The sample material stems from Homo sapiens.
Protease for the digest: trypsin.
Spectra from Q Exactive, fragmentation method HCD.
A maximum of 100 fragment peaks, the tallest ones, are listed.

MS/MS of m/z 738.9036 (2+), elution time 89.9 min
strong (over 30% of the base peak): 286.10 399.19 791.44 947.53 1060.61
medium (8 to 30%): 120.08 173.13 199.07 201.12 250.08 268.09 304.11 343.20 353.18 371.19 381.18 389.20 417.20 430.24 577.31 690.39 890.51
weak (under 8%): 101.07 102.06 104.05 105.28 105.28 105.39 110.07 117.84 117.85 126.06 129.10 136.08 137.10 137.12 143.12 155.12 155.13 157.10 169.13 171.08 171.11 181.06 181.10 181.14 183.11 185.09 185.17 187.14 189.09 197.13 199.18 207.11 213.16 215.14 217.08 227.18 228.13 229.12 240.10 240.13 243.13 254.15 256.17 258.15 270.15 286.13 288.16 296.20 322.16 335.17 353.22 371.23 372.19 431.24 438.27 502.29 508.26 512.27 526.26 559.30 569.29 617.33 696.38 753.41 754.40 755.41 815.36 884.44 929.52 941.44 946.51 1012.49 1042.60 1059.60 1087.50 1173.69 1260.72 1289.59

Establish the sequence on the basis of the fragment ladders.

Charge 2+ and m/z 738.9036 put the neutral mass of the precursor at 1475.793 Da.

Reading the y ions from the C-terminus, with water plus a proton (19.018) as the start:
y1 155.13: +136.11 = K(+8.01)
y2 256.17: +101.04 = T
y3 343.20: +87.03 = S
y4 430.24: +87.04 = S
y5 577.31: +147.07 = F
y6 690.39: +113.08 = L/I
y7 791.44: +101.05 = T
y8 890.51: +99.07 = V
y9 947.53: +57.02 = G
y10 1060.61: +113.08 = L/I
y11 1173.69: +113.08 = L/I
y12 1260.72: +87.03 = S
Delta mass, final y ion to intact peptide (MH+): 216.08 = tentatively C + L/I, or D + T, or E + S, order unknown

b series | from N-terminus | start H+ (1.007):
b2 217.08: +216.07 = tentatively D + T, or E + S, order unknown
b3 304.11: +87.03 = S
b4 417.20: +113.09 = L/I

The steps fix <216.07>SLLGVTLFSSTK[Label:13C(6)15N(2)], where a mass stands for residues that they leave open. Leu and Ile weigh the same, so both are written L.

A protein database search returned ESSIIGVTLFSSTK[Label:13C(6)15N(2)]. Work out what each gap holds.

216.07 Da is ES, whose residues add up to 216.075.
The peptide's calculated mass is 1475.796 Da.

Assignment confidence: 99%
Interpreted peaks:
* 155.13 = y1
* 256.17 = y2
* 343.20 = y3
* 430.24 = y4
* 577.31 = y5
* 690.39 = y6
* 791.44 = y7
* 890.51 = y8
* 947.53 = y9
* 1060.61 = y10
* 1173.69 = y11
* 1260.72 = y12
* 217.08 = b2
* 304.11 = b3
* 417.20 = b4
* 137.12 = y1-H2O
* 559.30 = y5-H2O
* 929.52 = y9-H2O
* 1042.60 = y10-H2O
* 199.07 = b2-H2O
* 286.10 = b3-H2O
* 399.19 = b4-H2O
* 512.27 = b5-H2O
* 569.29 = b6-H2O
* 102.06 = a1
* 189.09 = a2
* 389.20 = a4
* 129.10 = int(GV-CO)
* 143.12 = int(IG-CO)
* 157.10 = int(GV)
* 171.11 = int(IG)
* 173.13 = int(SI-CO)
* 183.11 = int(SI-H2O)
* 187.14 = int(TL-CO)
* 197.13 = int(TL-H2O)
* 199.18 = int(II-CO)
* 201.12 = int(SI)
* 215.14 = int(TL)
* 227.18 = int(II)
* 240.13 = int(GVT-H2O)
* 258.15 = int(GVT)
* 270.15 = int(SSI-H2O)
* 288.16 = int(SSI)
* 371.23 = int(SIIG)
* 120.08 = immonium F